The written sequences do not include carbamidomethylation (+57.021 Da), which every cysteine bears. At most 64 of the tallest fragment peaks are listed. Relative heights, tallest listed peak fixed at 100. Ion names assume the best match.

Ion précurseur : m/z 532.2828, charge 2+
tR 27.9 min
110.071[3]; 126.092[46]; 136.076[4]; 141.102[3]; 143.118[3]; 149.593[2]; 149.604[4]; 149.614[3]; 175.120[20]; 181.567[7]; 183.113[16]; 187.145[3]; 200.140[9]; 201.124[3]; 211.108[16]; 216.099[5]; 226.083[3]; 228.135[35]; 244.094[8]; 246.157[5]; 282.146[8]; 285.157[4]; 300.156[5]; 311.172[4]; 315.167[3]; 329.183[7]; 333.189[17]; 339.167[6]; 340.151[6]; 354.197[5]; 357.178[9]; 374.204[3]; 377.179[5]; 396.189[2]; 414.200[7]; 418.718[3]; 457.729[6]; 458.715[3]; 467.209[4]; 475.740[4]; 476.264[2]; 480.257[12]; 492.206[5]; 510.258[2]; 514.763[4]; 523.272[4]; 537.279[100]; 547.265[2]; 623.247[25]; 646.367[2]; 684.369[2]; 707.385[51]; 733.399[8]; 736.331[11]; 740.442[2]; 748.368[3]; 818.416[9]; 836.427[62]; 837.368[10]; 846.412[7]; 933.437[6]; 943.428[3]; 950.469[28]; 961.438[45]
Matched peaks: {"y1+ +R": 175.120, "y2+ +A": 246.157, "y3+ +S": 333.189, "y4+ +F": 480.257, "y5+ +G": 537.279, "y6+ +K[+42.0106]": 707.385, "y6++": 354.197, "y7+ +E": 836.427, "y7++": 418.718, "y8+ +N": 950.469, "y8++": 475.740, "b2+ +LN": 228.135, "b3+ +E": 357.178, "y8-NH3+": 933.437, "b2-NH3+": 211.108, "b3-H2O+": 339.167, "b3-NH3+": 340.151, "b4-NH3+": 510.258, "a2+": 200.140, "a3+": 329.183, "precursor-H2O++": 523.272, "NE-CO internal": 216.099, "NE-H2O internal": 226.083, "NE internal": 244.094, "EK[+42.0106]-H2O internal": 282.146, "EK[+42.0106] internal": 300.156, "NEK[+42.0106]-H2O internal": 396.189, "NEK[+42.0106] internal": 414.200, "imm. K(ac)-NH3": 126.092, "imm. K(ac)": 143.118}
Peptide: LNEK[+42.0106]GFSAR - high, 99%
Modified residues: acetylation on K4
Backbone bonds with an ion: 8 of 8
Organism: Saccharomyces cerevisiae
Likely also present: LNTIMDSDR, charge 2, m/z 532.76; its peaks: y3+ 377.179, y4+ 492.206, y5+ 623.247, y6+ 736.331

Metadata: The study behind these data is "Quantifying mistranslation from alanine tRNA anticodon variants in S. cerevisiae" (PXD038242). The sample is from Saccharomyces cerevisiae. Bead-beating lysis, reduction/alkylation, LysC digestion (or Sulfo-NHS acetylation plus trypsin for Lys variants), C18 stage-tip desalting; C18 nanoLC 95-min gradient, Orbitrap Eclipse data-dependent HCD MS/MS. Recorded for this sample: material: cells; medium: medium lacking leucine and uracil. Protease used: trypsin. Fragmentation: HCD; instrument: Orbitrap Eclipse.